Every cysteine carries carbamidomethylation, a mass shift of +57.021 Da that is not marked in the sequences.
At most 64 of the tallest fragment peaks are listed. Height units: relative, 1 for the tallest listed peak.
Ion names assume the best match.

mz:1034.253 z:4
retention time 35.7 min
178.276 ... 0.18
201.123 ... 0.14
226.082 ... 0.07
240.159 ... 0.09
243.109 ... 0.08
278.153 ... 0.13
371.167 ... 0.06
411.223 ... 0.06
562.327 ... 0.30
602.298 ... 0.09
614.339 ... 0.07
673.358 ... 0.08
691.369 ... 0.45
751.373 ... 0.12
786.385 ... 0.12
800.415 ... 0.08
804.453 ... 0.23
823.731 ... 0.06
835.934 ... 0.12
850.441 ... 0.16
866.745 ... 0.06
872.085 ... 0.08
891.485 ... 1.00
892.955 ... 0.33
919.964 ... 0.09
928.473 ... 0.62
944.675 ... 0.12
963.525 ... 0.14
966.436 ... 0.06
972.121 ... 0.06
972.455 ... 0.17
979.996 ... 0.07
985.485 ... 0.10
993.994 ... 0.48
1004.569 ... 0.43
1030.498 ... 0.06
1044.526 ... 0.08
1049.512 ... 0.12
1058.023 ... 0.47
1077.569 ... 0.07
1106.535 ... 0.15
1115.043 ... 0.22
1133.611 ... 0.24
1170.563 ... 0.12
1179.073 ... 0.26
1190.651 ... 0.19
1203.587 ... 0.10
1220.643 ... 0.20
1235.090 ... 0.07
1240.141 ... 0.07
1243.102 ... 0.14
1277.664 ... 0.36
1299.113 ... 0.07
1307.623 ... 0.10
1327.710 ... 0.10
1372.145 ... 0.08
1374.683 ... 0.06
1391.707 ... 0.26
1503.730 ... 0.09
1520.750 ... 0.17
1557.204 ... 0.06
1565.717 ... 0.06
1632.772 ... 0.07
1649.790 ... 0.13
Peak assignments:
- b18 2+, 928.473
- b19 2+, 993.994
- b20 2+, 1058.023
- b17 2+, 892.955
- b22 2+, 1179.073
- b21 2+, 1115.043
- b11, 1190.651
- b27 3+ iso1, 972.455
- b8, 850.441
- b21-NH3 2+, 1106.535
- b23 2+, 1243.102
- b9, 963.525
- a2, 201.123
- b22-NH3 2+, 1170.563
- b7, 751.373
- b16 2+, 835.934
- b22 3+, 786.385
- b20-NH3 2+, 1049.512
- b24 2+, 1307.623
- b19-NH3 2+, 985.485
- b12, 1327.710
- b18-NH3 2+, 919.964
- int. QN, 243.109
- b24 3+, 872.085
- b15 2+, 800.415
- b25 2+, 1372.145
- b24-NH3 2+, 1299.113
- b10, 1077.569
- b27 3+, 972.121
- int. QNQ, 371.167
- b29-NH3 2+, 1557.204
- b29 2+, 1565.717
- b4-H2O, 411.223
Putative peptide: DISIANHVINIHTGNANAMQNQQEENGSEISIEKMKR 99%
PTMs: none
Molecular formula: C170H281N55O61S2
Share of listed intensity explained: 49%
Backbone bonds with an ion: 19 of 36
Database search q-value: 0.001
Protein: Minichromosome maintenance protein 5 (MCM5, P29496)
Position in protein: 565-601
Taxon: Saccharomyces cerevisiae
Residues the ladder does not order: D1-H7, T13-N15, N26-G27, S28-E29, I30-R37

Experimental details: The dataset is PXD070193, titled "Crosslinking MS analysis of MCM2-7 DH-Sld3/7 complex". This one is from Saccharomyces cerevisiae. Crosslinking mass spectrometry was used to check the 3D organisation of the phosphorylated MCM2-7 double hexamer bound to Sld3-Sld7, especially the flexible Sld3/7 regions, in support of cryo-EM models. A single BS3-crosslinked preparation was digested and fractionated by size exclusion chromatography, and each fraction was analysed by LC-MS/MS, with some fractions injected twice. Sample conditions: run type: fraction series; material: purified MCM2-7 double hexamer-Sld3/Sld7 protein complex; treatment: BS3 crosslinking; dose: 5 mM BS3; extract: tryptic peptides, size exclusion enriched crosslinked peptides; fraction: SEC fraction 6. The protease here was trypsin. Mass spectrometer used: Orbitrap Fusion Lumos.